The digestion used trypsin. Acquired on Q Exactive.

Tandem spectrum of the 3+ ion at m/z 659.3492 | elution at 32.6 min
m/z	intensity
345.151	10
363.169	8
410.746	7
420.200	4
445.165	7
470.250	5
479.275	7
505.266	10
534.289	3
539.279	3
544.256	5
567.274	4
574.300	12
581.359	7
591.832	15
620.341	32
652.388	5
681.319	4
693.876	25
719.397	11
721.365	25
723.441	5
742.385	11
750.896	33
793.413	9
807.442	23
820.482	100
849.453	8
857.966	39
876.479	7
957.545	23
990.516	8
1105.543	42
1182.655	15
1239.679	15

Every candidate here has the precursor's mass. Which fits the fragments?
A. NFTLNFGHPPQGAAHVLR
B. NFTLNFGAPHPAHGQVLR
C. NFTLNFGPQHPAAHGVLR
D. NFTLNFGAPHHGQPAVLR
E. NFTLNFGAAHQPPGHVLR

C (NFTLNFGPQHPAAHGVLR). Matched b and y ions by option: 9 for A, 9 for B, 15 for C, 9 for D and 10 for E.

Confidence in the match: 0.99
Ion assignments: y5 at 581.359, y6 at 652.388, y8 at 820.482, y8^2 at 410.746, y9 at 957.545, y9^2 at 479.275, y11 at 1182.655, y11^2 at 591.832, y12 at 1239.679, y12^2 at 620.341, y13^2 at 693.876, y14^2 at 750.896, y15^2 at 807.442, y16^2 at 857.966, b3 at 363.169, y14-NH3^2 at 742.385, y16-NH3^2 at 849.453, GPQH internal at 420.200